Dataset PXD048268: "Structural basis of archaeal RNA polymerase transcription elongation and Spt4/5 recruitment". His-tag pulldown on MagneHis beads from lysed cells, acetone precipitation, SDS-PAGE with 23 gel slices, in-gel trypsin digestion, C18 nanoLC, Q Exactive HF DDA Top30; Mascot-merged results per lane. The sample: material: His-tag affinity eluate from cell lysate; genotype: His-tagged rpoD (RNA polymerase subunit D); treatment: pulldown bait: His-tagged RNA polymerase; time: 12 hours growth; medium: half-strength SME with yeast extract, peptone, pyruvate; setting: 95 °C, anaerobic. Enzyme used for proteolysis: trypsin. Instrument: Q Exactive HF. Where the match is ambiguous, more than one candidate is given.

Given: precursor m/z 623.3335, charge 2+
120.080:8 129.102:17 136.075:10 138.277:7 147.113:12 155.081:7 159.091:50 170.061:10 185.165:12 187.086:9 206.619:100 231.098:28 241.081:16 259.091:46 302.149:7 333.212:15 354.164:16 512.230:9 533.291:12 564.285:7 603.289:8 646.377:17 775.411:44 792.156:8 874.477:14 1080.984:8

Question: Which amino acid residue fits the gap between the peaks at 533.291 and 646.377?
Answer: The observed gap, 113.086, agrees with the residue mass of leucine or isoleucine (L/I), 113.084.

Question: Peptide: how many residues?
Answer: The peptide is 11 residues long.

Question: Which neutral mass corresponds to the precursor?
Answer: Subtract 1.00728 from the m/z and multiply the result by 2: 1244.652 Da.

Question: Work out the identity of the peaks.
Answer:
y1 +K 147.113
y3 +SV 333.212
y5 +AE 533.291
y6 +I 646.377
y7 +E 775.411
y8 +V 874.477
b2 +EE 259.091
y1-H2O 129.102
b2-H2O 241.081
b3-H2O 354.164
a2 231.098

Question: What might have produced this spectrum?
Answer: EELVEIAESVK
Confidence: 99%
Alternative assignments: n/a

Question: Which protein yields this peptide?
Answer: Ketoisovalerate oxidoreductase subunit VorA (vorA, Q51801), residues 306 to 316.

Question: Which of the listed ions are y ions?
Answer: y1, y3, y5, y6, y7 and y8.

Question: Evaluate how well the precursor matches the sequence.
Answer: Theory gives m/z 623.3323; the error is then +2.0 ppm.

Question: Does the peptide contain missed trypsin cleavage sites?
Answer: Zero missed sites.